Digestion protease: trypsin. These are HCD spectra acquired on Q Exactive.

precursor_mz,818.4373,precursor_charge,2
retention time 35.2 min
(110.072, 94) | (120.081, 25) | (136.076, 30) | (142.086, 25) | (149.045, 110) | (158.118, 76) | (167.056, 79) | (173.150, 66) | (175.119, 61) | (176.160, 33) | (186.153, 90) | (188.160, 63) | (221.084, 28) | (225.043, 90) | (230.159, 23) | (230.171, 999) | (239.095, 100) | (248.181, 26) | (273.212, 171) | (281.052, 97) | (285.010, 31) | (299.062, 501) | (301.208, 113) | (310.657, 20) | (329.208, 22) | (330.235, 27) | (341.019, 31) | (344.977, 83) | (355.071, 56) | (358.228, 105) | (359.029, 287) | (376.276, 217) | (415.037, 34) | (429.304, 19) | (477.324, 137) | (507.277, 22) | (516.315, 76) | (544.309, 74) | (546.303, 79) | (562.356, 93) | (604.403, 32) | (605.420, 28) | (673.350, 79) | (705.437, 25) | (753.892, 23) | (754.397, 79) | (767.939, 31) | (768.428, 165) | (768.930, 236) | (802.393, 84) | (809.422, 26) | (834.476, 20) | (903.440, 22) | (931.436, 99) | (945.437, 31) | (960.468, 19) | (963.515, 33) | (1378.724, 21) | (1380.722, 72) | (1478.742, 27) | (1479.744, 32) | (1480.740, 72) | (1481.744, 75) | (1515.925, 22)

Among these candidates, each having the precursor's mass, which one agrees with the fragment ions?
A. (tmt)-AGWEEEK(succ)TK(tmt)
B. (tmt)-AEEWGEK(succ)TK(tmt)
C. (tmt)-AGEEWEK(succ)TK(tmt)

Answer: A
Ion matches (b and y): 11 for A, 7 for B and 8 for C.

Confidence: very likely, 90%
Fragment ions: tag ion at 230.171, a1 at 273.212, b1 at 301.208, a2 at 330.235, b2 at 358.228, y1 at 376.276, y2 at 477.324, a3 at 516.315, b3 at 544.309, b4 at 673.350, y3 at 705.437, b5 at 802.393, parent-H2O++ at 809.422, y4 at 834.476, a6 at 903.440, b6 at 931.436, y5 at 963.515